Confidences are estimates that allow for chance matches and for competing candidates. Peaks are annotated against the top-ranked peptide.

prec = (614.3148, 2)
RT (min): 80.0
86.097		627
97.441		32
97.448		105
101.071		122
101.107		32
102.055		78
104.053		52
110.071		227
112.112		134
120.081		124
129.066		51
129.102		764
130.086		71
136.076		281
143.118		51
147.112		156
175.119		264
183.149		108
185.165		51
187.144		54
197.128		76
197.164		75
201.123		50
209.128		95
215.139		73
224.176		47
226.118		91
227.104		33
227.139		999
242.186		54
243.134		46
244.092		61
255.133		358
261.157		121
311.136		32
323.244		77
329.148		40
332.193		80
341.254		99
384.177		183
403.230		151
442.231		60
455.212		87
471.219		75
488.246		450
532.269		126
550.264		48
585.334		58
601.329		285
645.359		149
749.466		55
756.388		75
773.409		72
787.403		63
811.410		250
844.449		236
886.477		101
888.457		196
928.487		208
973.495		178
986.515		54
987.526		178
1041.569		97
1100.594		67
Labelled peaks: 227.14 a2, 129.10 y1-H2O, 86.10 immonium L/I, 255.13 b2, 844.45 y8, 384.18 b3, 973.50 y9, 147.11 y1, 403.23 y4, 645.36 y6, 532.27 y5, 101.07 immonium Q, 261.16 y2, 455.21 b4, 332.19 y3, 102.06 immonium E, 756.39 y7-NH3, 773.41 y7, 130.09 y1-NH3, 442.23 int. LEAQ, 101.11 immonium K
Peptide matches:
1. [Delta:H(2)C(2)]-DLEAQIEAANK | probable, 85%
2. something else | outside chance, 15%
Mods: an acetaldehyde adduct on the N-terminus; Theoretical neutral mass: 1226.6143 Da; Precursor mass error: +0.6 ppm; Intensity explained: 50%; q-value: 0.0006; Species: Mus musculus; Precursor neutral mass: 1226.615 Da; Order not fixed by the main ion series: D1-L2

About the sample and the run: This one is from Mus musculus. Whole brain lysate pretreated with GDP or GTPγS; anti-Gαo or control IgG crosslinked-bead IP; short SDS-PAGE gel plug, in-gel trypsin digestion; nanoACQUITY UPLC C18, Q Exactive Plus DDA HCD. Sample details: material: whole brain lysate immunoprecipitate; treatment: anti-Gαo IP, GTPγS; dose: 100 µM nucleotide; extract: gel plug in-gel tryptic digest. Proteins were proteolysed with trypsin. Acquisition: HCD on Q Exactive Plus.